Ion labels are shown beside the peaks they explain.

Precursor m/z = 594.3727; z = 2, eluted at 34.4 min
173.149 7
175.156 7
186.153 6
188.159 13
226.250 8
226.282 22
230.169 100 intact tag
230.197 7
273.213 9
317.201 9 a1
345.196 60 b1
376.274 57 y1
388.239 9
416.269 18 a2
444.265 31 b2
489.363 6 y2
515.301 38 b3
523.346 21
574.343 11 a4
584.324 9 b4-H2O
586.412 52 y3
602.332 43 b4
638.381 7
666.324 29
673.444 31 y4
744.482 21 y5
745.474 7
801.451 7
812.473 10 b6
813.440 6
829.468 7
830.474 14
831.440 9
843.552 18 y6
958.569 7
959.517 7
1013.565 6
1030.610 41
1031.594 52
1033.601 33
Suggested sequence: [TMT6plex]-DVASPLK[TMT6plex] (near certain)
PTMs: a TMT 6/10/11-plex tag on the N-terminus and a TMT 6/10/11-plex tag on K7 | Chemical formula: C48[13C]8H96N10[15N]2O15 | Intensity explained: 60% | Protein match: Nucleoporin NUP188 (NUP188, Q5SRE5) | Species: Homo sapiens | Observed mass: 1186.731 Da

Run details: The biological material was derived from Homo sapiens. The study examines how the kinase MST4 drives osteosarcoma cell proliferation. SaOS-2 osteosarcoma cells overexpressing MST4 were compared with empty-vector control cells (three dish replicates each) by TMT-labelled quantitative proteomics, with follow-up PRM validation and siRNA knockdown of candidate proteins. Sample conditions: strain: SaOS-2; material: osteosarcoma cells; tmt mix: MST4 overexpression and empty vector control, three replicates each. Proteins were subjected to digestion with trypsin. The measurements used Orbitrap Fusion as the mass spectrometer and HCD for fragmentation.